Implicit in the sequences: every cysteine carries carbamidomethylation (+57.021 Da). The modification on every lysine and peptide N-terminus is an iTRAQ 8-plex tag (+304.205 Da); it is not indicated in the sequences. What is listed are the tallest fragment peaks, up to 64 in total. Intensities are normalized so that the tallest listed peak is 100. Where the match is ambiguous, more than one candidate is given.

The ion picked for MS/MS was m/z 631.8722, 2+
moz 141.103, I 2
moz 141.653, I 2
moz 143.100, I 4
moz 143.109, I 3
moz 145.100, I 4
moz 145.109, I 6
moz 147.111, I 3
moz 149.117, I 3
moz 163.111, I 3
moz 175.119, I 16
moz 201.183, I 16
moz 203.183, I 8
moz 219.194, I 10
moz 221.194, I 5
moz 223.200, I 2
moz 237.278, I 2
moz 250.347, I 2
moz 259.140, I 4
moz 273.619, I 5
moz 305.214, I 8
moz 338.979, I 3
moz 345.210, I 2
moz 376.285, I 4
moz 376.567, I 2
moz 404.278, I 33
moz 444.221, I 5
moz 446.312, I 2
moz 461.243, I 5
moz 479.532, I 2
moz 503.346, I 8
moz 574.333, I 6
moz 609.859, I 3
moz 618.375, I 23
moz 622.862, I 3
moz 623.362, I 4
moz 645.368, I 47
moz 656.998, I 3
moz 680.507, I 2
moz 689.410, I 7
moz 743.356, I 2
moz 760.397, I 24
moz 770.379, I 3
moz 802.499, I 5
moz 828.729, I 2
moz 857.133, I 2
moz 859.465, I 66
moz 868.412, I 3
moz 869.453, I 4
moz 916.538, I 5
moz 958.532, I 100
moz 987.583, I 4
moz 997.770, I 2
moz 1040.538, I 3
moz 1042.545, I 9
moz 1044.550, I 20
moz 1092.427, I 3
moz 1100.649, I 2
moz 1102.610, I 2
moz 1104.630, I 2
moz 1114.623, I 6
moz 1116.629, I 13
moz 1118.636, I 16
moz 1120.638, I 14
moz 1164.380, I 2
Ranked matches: {"VVDALNATR": "99%"}
Modified residues: only the fixed ones
Mass error: +0.1 ppm
Intensity explained: 47%
Matched peaks:
m/z 175.119: y1
m/z 259.140: y2-NH3
m/z 305.214: cleaved tag
m/z 376.285: a1
m/z 404.278: b1
m/z 444.221: y4-NH3
m/z 461.243: y4
m/z 503.346: b2
m/z 574.333: y5
m/z 618.375: b3
m/z 622.862: precursor-H2O++
m/z 623.362: precursor-NH3++
m/z 645.368: y6
m/z 689.410: b4
m/z 760.397: y7
m/z 802.499: b5
m/z 859.465: y8
m/z 916.538: b6
m/z 987.583: b7

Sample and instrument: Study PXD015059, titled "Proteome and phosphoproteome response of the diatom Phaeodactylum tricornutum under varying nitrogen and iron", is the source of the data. The sample comes from Phaeodactylum tricornutum. Recorded for this sample: material: cells; fraction: fraction 4. Measurements were performed with LTQ Orbitrap Velos as the instrument.